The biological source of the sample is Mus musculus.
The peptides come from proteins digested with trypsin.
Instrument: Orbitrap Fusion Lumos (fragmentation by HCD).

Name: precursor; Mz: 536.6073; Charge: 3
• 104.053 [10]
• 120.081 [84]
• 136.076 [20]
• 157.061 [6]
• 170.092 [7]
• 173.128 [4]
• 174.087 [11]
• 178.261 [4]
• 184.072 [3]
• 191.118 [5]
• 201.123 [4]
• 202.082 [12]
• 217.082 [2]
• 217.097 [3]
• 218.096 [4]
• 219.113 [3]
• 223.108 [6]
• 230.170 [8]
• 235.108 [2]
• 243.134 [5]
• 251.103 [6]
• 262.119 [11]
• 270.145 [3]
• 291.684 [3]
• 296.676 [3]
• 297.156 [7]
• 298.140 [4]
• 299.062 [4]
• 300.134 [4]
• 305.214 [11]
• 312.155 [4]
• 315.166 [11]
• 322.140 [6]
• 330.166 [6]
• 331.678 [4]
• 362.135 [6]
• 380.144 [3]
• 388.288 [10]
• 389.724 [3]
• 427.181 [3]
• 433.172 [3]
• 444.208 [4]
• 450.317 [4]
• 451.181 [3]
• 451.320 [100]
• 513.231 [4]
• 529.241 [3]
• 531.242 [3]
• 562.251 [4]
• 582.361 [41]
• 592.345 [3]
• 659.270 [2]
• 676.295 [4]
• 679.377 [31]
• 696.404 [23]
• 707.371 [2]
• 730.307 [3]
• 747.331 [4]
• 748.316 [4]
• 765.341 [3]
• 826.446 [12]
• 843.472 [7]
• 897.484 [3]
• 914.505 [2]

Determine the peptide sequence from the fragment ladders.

With a charge of 3+, the precursor at m/z 536.6073 amounts to 1606.800 Da as a neutral molecule.

Reading the y ions from the C-terminus, with water plus a proton (19.018) as the start:
y1 451.320: +432.302 = K(+304.21)
y2 582.361: +131.041 = M
y3 696.404: +114.043 = N
y4 843.472: +147.068 = F
y5 914.505: +71.033 = A
Remaining mass between the last y ion and MH+: 693.30 = a gap (residues unknown)

b ions, from the N-terminus, starting at a proton (1.007):
b2 202.082: +201.075 = a gap consistent with N + S
b3 315.166: +113.084 = L/I
b4 444.208: +129.042 = E
b5 531.242: +87.034 = S
b7 765.341: +234.099 = a gap consistent with A + Y, or F + S, or H + P

Given the precursor mass, the b ion at 531.242 and the y ion at 914.505 break bonds that are 163.07 apart: Y

These steps get as far as [gap 201.075]LESYAFNMK(tmtpro), leaving the gaps open. L = Leu or Ile.

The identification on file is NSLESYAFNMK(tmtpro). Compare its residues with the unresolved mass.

The gap of 201.075 is NS, calculated 201.075.
Calculated mass 1606.799 Da; observed 1606.800 Da.

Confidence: very strong, 99%
What each peak is:
* 451.320 = y1+
* 120.081 = immonium F
* 582.361 = y2+
* 679.377 = y3-NH3+
* 696.404 = y3+
* 136.076 = immonium Y
* 826.446 = y4-NH3+
* 202.082 = b2+
* 262.119 = internal FN
* 315.166 = b3+
* 305.214 = cleaved tag
* 174.087 = a2+
* 104.053 = immonium M
* 843.472 = y4+
* 297.156 = b3-H2O+
* 251.103 = internal SY
* 362.135 = internal ESY-H2O
* 322.140 = internal SYA
* 223.108 = internal SY-CO
* 330.166 = internal SLE
* 191.118 = internal AF-CO
* 243.134 = internal LE
* 444.208 = b4+
* 748.316 = b7-NH3+
* 173.128 = internal SL-CO
* 513.231 = b5-H2O+
* 676.295 = b6-H2O+
* 201.123 = internal SL
* 312.155 = internal SLE-H2O
* 747.331 = b7-H2O+
* 298.140 = b3-NH3+
* 765.341 = b7+
* 531.242 = b5+
* 219.113 = internal AF
* 291.684 = y2++
* 427.181 = b4-NH3+
* 897.484 = y5-NH3+
* 451.181 = internal ESYA
* 380.144 = internal ESY
* 184.072 = b2-H2O+
* 235.108 = internal YA
* 217.082 = internal ES
* 914.505 = y5+